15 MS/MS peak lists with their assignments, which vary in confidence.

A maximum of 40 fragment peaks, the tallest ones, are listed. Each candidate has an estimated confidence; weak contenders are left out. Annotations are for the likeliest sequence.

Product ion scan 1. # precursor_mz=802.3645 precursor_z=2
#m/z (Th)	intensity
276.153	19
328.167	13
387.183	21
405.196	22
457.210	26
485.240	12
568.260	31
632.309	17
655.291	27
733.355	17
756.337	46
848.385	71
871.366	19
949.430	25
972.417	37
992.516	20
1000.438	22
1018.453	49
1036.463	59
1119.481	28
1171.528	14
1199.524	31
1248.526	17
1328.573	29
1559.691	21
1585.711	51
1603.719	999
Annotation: {"276.153": "y2", "387.183": "y3-18", "405.196": "y3", "485.240": "b4", "568.260": "y4", "632.309": "b5", "655.291": "y5", "733.355": "b6", "756.337": "y6", "848.385": "b7", "871.366": "y7", "949.430": "b8", "972.417": "y8", "1018.453": "b9-18", "1036.463": "b9", "1119.481": "y9", "1171.528": "a10", "1199.524": "b10", "1328.573": "b11", "1603.719": "precursor"}
Proposed peptides: {"M[Oxidation]LLE[Dehydrated]FTDTSYEEK": "50%"}

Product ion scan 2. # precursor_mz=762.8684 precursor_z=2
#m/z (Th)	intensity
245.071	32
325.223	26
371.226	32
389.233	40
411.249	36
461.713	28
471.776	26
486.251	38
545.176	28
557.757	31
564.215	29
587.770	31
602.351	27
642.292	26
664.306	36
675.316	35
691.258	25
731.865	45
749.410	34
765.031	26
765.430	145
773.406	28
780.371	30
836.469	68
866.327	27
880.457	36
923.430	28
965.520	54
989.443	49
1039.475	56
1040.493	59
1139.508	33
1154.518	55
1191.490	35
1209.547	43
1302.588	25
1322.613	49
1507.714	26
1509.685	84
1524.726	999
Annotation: {"371.226": "b3", "486.251": "b4", "602.351": "y6", "642.292": "y11^2", "1039.475": "y9", "1154.518": "y10", "1191.490": "b10-17", "1524.726": "precursor"}
Proposed peptides: {"KLEN[Deamidated]C[Carbamidomethyl]NYAVDLGK": "55%"}

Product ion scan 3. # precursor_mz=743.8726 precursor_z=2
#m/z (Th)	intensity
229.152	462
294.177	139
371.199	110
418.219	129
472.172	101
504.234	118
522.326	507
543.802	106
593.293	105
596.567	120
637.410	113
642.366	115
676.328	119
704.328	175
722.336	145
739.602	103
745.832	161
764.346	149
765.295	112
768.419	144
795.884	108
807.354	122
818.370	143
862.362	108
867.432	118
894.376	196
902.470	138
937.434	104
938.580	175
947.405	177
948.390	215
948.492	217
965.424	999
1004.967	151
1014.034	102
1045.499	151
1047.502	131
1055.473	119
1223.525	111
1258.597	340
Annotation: {"229.152": "y2", "522.326": "y5", "593.293": "b6", "704.328": "b7-18", "722.336": "b7", "818.370": "b8-18", "947.405": "b9-18", "948.390": "b9-17", "965.424": "b9", "1258.597": "b12"}
Proposed peptides: {"SLFSSAENEPPVPL": "85%"}
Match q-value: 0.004
Peptide ends: one end was not made by the enzyme

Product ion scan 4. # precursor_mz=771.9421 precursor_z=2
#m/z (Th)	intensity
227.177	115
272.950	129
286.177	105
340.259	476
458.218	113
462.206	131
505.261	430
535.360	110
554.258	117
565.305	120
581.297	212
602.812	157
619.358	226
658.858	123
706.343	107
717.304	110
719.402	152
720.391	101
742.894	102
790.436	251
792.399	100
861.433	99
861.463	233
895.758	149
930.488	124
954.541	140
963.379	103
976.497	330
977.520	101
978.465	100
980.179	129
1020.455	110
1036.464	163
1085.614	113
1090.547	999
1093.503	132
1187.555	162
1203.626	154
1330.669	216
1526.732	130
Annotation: {"227.177": "b2", "286.177": "internal-ATL", "340.259": "b3", "505.261": "y5", "658.858": "y13^2", "719.402": "y7", "790.436": "y8", "861.463": "y9", "976.497": "y10", "1090.547": "y11", "1203.626": "y12"}
Proposed peptides: {"LLLINN[Deamidated]AATLGDVSK": "98%"}
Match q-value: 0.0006

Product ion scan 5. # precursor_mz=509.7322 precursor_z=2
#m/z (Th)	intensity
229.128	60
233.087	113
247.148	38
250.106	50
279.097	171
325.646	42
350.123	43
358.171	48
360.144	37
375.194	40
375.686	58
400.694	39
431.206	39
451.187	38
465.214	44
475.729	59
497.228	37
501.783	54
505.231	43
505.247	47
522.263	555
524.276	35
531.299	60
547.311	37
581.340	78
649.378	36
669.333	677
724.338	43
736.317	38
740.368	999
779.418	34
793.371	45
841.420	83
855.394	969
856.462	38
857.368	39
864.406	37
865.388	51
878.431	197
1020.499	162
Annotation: {"229.128": "y2-17", "279.097": "b2", "358.171": "y3-17", "375.194": "y3", "522.263": "y4", "669.333": "y5", "740.368": "y6", "855.394": "y7"}
Proposed peptides: {"YDAFFEAR": "99%"}
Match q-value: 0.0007
Peptide ends: one end was not made by the enzyme

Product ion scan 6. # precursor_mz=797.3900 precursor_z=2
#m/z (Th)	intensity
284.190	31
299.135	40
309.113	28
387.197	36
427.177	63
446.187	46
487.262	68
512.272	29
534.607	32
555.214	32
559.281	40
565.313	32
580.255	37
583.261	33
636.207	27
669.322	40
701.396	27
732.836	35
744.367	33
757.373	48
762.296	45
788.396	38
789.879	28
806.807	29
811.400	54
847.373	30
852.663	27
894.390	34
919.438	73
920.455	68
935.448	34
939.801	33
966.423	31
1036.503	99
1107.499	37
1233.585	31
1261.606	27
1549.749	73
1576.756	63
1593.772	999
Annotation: {"427.177": "b4-18", "487.262": "y4", "701.396": "y6", "788.396": "precursor-18^2", "935.448": "y8", "1036.503": "y9", "1107.499": "b10", "1233.585": "a12", "1261.606": "b12", "1593.772": "precursor"}
Proposed peptides: {"ELDSITPDITPGWK, carrying a sodium ion in place of a proton (+21.982 Da) at an undetermined site": "40%"}

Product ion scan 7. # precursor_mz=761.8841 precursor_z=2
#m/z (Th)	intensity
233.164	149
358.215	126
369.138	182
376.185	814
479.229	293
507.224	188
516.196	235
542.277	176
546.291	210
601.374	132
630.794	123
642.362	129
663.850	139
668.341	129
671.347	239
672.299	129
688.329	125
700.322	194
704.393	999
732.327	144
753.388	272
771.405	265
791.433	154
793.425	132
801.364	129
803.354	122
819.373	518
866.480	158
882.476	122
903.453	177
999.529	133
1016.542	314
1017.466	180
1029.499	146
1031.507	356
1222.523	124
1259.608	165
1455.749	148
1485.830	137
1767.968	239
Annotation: {"233.164": "a2", "376.185": "b3", "479.229": "a4", "507.224": "b4", "704.393": "y6", "732.327": "b6", "791.433": "y7", "801.364": "b7-18", "819.373": "b7", "999.529": "y9-17", "1016.542": "y9", "1029.499": "b9", "1259.608": "b11-18"}
Proposed peptides: {"FLDMPQSPLFTLN": "85%"}
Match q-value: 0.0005
Peptide ends: one end was not made by the enzyme

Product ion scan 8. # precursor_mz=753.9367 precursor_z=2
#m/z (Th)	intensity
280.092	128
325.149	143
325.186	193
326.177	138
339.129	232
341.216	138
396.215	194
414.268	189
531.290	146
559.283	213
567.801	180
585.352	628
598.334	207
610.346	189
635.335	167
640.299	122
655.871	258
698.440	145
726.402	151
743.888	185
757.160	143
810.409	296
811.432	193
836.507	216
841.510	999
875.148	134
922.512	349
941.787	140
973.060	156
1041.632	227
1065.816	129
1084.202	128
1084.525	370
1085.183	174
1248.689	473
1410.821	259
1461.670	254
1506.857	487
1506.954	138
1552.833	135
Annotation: {"325.186": "b3", "341.216": "y6-17^2", "396.215": "b7-18^2", "531.290": "a5", "559.283": "b5", "567.801": "b10^2", "585.352": "y5", "655.871": "y11^2", "698.440": "y6", "922.512": "b8", "1506.857": "precursor"}
Proposed peptides: {"PVQAYLHIPDIIK": "99%"}
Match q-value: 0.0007
Peptide ends: one end was not made by the enzyme

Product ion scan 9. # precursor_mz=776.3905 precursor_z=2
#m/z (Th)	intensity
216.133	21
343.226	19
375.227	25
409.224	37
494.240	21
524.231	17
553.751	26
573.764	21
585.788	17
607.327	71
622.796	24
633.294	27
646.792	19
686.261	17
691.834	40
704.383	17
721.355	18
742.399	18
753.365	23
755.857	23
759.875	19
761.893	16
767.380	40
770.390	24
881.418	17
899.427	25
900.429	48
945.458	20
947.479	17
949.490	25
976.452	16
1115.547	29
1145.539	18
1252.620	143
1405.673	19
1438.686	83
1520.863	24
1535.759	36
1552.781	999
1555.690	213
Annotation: {"494.240": "b5", "607.327": "b6", "646.792": "b11^2", "767.380": "precursor-18^2", "770.390": "b7", "881.418": "b8-18", "899.427": "b8", "945.458": "y7", "1115.547": "y9", "1145.539": "b10-18", "1252.620": "y10", "1405.673": "b12", "1438.686": "y12"}
Proposed peptides: {"LGEHGLYEYTELK": "99%"}
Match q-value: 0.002
Peptide ends: one end was not made by the enzyme

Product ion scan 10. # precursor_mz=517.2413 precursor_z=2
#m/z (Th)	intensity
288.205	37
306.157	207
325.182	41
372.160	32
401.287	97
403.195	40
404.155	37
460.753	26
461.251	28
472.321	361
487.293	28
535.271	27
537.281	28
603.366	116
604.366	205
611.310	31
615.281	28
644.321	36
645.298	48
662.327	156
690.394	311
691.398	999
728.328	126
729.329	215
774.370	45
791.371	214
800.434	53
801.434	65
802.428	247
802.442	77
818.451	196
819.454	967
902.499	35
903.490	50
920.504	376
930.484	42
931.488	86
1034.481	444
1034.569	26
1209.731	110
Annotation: none made
Proposed peptides: not identified

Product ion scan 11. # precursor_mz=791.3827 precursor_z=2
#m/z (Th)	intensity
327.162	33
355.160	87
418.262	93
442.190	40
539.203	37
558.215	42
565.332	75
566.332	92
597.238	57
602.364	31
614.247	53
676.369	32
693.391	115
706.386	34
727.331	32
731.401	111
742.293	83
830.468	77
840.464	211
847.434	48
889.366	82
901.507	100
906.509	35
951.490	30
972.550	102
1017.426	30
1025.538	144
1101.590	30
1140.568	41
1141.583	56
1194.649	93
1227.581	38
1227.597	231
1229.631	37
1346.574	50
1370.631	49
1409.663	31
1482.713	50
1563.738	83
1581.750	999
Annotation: {"355.160": "b4", "418.262": "y4", "442.190": "b5", "539.203": "b6-18", "565.332": "y5", "614.247": "b7", "676.369": "y6-17", "693.391": "y6", "742.293": "b8", "840.464": "y7", "889.366": "b9", "951.490": "y8-17", "1017.426": "b10", "1025.538": "y9", "1140.568": "y10", "1227.597": "y11", "1409.663": "y13-18", "1581.750": "precursor"}
Proposed peptides: {"[Delta:H(2)C(2)]-AGAESDGQFQFTGIK": "80%"}

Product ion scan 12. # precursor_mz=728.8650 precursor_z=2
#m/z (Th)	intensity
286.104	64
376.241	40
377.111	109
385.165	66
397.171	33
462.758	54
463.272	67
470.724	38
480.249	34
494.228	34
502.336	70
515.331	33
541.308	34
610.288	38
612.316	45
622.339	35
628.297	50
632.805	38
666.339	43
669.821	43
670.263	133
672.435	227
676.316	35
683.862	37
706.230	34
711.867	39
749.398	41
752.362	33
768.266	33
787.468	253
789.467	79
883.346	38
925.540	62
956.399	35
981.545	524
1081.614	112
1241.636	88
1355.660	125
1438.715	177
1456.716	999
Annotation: {"377.111": "b3", "462.758": "y8^2", "502.336": "y4", "612.316": "y11-17^2", "632.805": "b12-18^2", "669.821": "y12-17^2", "670.263": "b6", "672.435": "y6", "787.468": "y7", "981.545": "y9", "1355.660": "y12", "1456.716": "precursor"}
Proposed peptides: {"TDC[Carbamidomethyl]VGHDVATLLR": "99%"}
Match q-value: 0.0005
Peptide ends: one end was not made by the enzyme

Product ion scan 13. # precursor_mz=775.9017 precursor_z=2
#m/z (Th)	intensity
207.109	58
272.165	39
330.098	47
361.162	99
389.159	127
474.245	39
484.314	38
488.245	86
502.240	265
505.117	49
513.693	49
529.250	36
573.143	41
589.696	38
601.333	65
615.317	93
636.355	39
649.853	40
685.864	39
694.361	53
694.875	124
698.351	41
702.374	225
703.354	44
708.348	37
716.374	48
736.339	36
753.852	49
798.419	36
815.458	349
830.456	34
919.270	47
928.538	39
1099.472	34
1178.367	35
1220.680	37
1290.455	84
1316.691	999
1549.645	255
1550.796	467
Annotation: {"207.109": "a2", "488.245": "y4", "502.240": "internal-PD[Dehydrated]GHL", "601.333": "y5", "649.853": "y12-18^2", "685.864": "y13-17^2", "694.361": "y13^2", "702.374": "y6", "708.348": "a7", "736.339": "b7", "815.458": "y7", "928.538": "y8", "1316.691": "y12", "1550.796": "precursor"}
Proposed peptides: {"YAPD[Dehydrated]GHLITLSEPR": "85%"}
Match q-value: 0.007

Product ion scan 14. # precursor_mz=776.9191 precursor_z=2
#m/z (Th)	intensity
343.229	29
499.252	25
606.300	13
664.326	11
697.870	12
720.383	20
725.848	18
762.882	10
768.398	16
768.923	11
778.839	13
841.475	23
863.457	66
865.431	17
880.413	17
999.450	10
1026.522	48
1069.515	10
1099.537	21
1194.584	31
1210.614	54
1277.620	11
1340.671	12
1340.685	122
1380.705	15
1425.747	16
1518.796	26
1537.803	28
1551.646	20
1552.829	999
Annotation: {"343.229": "y3", "720.383": "y13^2", "768.398": "precursor-17^2", "863.457": "y8", "1026.522": "y9", "1210.614": "b11", "1340.685": "y12", "1552.829": "precursor"}
Proposed peptides: {"LVNSLYPEGSKPVK plus a sodium ion in place of a proton (+21.982 Da), site not determined": "40%"}

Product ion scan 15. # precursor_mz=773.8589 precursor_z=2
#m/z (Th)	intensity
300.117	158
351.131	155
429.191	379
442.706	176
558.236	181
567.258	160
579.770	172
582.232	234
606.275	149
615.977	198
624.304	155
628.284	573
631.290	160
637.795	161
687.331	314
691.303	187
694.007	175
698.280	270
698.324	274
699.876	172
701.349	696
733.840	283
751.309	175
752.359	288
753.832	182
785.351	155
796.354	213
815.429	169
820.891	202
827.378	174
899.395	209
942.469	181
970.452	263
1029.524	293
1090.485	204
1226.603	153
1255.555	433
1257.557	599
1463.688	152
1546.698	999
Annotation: {"429.191": "y3", "558.236": "y4", "628.284": "y10^2", "631.290": "b5-17", "698.324": "internal-PVC[Carbamidomethyl]NQV", "785.351": "y6", "899.395": "y7", "1255.555": "y10"}
Proposed peptides: {"YKPVC[Carbamidomethyl]NQVEC[Carbamidomethyl]HL": "80%"}

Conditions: This sample is of Mus musculus origin. Protein cleavage by trypsin. Measurements were performed with timsTOF Pro as the instrument. Fragment m/z values are singly charged equivalents where a charge could be assigned, and as recorded otherwise.